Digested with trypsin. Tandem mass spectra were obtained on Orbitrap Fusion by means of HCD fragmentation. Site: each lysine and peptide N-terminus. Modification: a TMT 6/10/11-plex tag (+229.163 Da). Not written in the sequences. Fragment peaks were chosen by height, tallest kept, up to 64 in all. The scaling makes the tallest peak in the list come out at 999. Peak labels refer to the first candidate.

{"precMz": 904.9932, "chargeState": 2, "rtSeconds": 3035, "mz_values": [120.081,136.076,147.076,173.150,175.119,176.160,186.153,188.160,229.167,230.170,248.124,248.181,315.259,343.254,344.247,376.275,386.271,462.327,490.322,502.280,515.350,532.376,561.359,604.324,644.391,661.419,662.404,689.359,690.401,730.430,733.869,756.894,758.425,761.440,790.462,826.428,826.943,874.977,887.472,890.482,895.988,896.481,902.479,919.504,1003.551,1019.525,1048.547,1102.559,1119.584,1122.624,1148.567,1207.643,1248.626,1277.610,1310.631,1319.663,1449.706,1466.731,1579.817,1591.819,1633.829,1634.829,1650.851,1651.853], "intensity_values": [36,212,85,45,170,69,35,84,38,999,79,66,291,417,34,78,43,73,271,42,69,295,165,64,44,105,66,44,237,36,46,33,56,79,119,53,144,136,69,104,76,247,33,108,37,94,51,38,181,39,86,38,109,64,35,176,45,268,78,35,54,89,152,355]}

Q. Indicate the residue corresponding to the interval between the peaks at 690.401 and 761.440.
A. Observed difference: 71.039. Matching residue: alanine (A). Residue mass: 71.037.

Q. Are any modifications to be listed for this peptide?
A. No reportable modification.

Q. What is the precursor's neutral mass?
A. (m/z − 1.00728) × 2 = 1807.972 Da.

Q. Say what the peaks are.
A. y1 +R (175.119), y2 +K (532.376), y3 +E (661.419), y4 +E (790.462), y5 +E (919.504), y6 +E (1048.547), y7 +A (1119.584), y8 +E (1248.626), y9 +A (1319.663), y10 +F (1466.731), y10++ (733.869), b1 +L (343.254), b2 +F (490.322), b3 +A (561.359), b4 +E (690.401), b5 +A (761.440), b6 +E (890.482), b7 +E (1019.525), b8 +E (1148.567), b9 +E (1277.610), y2-NH3 (515.350), y3-NH3 (644.391), y5-NH3 (902.479), y7-NH3 (1102.559), y10-NH3 (1449.706), a1 (315.259), a2 (462.327), a4 (662.404), parent-H2O++ (895.988), parent-NH3++ (896.481), imm F (120.081), whole tag (230.170)

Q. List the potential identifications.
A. LFAEAEEEEKR 99%

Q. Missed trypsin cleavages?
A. Yes: after K10 (1 in all).